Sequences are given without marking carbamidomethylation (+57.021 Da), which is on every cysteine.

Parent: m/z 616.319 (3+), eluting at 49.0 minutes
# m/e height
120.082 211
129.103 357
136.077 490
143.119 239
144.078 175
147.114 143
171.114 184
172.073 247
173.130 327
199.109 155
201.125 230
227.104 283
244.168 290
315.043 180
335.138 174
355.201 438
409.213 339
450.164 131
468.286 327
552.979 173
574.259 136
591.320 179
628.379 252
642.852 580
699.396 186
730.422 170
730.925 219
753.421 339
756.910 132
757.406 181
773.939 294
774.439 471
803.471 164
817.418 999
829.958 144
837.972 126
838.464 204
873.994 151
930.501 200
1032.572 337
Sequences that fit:
- NGYDLPEKLPESLM[Oxidation]PK, probability 0.99
Formula: C82H131N19O27S
Calculated mass: 1845.9183 Da
Protein match: RalBP1-associated Eps domain-containing protein 1 (REPS1, Q96D71)
Location: 355-370
Species: Homo sapiens
Residues the ladder does not order: N1-G2, P6-K8, P10-E11, S12-M14
Assignments: 129.103 (y1-H2O), 136.077 (immonium Y), 144.078 (a2), 147.114 (y1), 172.073 (b2), 173.130 (internal-SL-CO), 199.109 (internal-PE-CO), 201.125 (internal-SL), 227.104 (internal-PE), 244.168 (y2), 335.138 (b3), 355.201 (internal-PEK), 409.213 (y7^2), 450.164 (b4), 468.286 (internal-LPEK), 574.259 (internal-PESLM[Oxidation]), 591.320 (y5), 642.852 (y11^2), 699.396 (y12^2), 753.421 (y7-CH4SO), 756.910 (y13^2), 757.406 (y13^2 13C), 817.418 (y7), 930.501 (y8)

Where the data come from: Sample: Homo sapiens. The proteins underwent trypsin digestion. The fragmentation method was HCD.